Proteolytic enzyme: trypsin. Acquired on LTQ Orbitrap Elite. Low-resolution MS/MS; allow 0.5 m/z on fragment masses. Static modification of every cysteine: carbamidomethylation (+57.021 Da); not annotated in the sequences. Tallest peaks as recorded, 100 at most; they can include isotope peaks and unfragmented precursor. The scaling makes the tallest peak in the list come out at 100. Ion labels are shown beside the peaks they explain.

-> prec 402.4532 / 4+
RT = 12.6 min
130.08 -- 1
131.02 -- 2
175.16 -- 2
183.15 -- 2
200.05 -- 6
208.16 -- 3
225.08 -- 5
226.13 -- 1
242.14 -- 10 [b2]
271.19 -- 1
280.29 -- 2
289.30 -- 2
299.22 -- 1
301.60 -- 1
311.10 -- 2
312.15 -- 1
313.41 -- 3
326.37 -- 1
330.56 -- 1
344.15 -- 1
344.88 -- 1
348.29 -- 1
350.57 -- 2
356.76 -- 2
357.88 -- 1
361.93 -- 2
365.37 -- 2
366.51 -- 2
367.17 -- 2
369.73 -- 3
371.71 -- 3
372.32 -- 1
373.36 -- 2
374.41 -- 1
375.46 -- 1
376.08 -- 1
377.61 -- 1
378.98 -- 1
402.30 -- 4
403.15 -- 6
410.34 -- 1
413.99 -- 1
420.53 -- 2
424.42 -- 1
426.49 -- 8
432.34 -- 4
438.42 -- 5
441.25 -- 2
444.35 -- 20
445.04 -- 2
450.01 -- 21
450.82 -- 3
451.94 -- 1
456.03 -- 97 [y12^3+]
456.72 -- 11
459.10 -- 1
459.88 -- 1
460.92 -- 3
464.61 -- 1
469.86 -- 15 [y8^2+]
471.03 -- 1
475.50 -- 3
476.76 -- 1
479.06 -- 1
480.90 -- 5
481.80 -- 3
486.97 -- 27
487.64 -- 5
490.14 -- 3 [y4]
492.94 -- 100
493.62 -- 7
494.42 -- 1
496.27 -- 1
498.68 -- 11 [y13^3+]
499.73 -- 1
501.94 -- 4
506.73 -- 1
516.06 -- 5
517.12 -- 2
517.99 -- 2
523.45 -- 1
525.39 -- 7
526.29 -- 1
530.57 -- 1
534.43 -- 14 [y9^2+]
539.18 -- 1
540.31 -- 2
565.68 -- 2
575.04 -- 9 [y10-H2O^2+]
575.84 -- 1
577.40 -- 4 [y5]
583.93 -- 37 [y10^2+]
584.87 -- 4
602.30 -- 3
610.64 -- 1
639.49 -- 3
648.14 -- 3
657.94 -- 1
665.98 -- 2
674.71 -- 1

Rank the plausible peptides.
LQAQVEHSHSSQQK - 99%

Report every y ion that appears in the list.
y4, y5, y8, y9, y10, y12 and y13.

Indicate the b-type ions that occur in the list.
b2.

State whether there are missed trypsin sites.
No site was missed.

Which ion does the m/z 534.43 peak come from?
You are looking at y9^2+ at m/z 534.43, which corresponds to the last 9 residues (EHSHSSQQK), charge 2+.